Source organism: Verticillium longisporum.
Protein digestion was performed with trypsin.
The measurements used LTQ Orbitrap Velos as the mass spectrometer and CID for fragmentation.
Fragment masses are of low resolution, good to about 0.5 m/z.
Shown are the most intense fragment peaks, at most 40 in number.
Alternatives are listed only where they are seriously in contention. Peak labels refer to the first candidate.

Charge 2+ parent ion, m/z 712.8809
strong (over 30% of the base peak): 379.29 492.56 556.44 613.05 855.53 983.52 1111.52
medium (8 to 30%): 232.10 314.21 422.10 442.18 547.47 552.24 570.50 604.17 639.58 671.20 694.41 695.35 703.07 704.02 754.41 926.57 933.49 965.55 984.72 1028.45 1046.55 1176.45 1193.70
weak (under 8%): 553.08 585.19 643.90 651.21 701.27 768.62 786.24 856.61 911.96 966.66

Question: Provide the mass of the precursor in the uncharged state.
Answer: Computed: 1423.747 Da. Method: (m/z − 1.00728) × 2.

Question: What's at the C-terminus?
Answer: The residue is arginine (R).

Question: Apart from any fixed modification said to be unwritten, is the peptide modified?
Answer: Nope.

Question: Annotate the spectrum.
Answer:
232.10,y2
379.29,y3
639.58,y5
754.41,y6
855.53,y7
926.57,y8
983.52,y9
1111.52,y10
556.44,y10²⁺
613.05,y11²⁺
314.21,b3
442.18,b4
570.50,b6
671.20,b7
786.24,b8
933.49,b9
1046.55,b10
1193.70,b11
965.55,y9-H2O
547.47,y10-H2O²⁺
552.24,b6-H2O
768.62,b8-H2O
1028.45,b10-H2O
492.56,y9²⁺ or y4
704.02,precursor-H2O²⁺
856.61,y7 isotope
966.66,y9-H2O isotope

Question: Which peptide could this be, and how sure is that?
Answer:
#1 SLIQGATDFIFGR, probability 99%

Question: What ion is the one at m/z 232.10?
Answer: The peak at m/z 232.10 is y2: the last 2 residues (GR), charge 1+.